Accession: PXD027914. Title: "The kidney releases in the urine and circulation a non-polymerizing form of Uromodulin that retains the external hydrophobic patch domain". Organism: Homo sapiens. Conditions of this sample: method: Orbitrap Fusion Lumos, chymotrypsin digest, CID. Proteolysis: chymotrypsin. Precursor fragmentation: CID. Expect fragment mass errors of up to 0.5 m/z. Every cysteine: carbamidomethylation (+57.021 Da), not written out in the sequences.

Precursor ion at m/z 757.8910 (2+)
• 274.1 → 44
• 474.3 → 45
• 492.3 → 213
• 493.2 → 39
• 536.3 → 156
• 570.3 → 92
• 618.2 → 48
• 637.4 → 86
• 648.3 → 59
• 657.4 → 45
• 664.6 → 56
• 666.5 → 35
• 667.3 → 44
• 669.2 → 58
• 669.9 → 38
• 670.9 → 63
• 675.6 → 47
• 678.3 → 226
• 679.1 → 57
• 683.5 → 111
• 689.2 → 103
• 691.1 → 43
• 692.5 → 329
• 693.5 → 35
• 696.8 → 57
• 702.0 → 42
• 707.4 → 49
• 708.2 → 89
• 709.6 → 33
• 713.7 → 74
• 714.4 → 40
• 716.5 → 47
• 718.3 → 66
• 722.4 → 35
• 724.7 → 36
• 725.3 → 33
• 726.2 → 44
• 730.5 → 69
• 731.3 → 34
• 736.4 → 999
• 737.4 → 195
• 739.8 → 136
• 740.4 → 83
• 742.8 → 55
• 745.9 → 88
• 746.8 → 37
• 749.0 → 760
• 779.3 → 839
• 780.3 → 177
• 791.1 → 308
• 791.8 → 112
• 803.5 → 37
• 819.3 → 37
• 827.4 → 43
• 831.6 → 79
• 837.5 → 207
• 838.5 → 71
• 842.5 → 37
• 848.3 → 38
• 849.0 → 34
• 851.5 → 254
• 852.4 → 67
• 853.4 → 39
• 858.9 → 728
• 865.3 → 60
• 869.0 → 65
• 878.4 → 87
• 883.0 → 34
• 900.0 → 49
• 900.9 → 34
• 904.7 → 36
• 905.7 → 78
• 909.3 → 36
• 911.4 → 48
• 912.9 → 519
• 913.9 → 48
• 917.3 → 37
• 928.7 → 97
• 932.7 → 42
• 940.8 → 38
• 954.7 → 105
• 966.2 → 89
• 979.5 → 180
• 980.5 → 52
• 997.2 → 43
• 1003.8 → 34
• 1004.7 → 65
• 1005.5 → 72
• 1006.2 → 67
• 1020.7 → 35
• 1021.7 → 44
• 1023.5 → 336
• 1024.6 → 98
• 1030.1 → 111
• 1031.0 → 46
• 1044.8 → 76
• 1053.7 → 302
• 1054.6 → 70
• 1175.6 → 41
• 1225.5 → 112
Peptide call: LPEPVTVTWN(deam)SGTL (fairly high)
PTMs: deamidation on N10 | Calculated mass: 1513.7664 Da | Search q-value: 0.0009 | Order not shown by the fragments: L1-E3, P4-V5, N10-S11, G12-L14
Ions assigned: 736.4 = b7; 779.3 = y7; 749.0 = p-H2O 2+; 1023.5 = b9; 678.3 = y6; 492.3 = y5; 837.5 = b8; 737.4 = b7 isotope; 979.5 = y9; 780.3 = y7 isotope; 536.3 = b5; 1225.5 = b11; 1024.6 = b9 isotope; 878.4 = y8; 637.4 = b6; 1005.5 = b9-H2O; 838.5 = b8 isotope; 718.3 = b7-H2O; 679.1 = y6 isotope; 980.5 = y9 isotope; 474.3 = y5-H2O; 1175.6 = y11; 493.2 = y5 isotope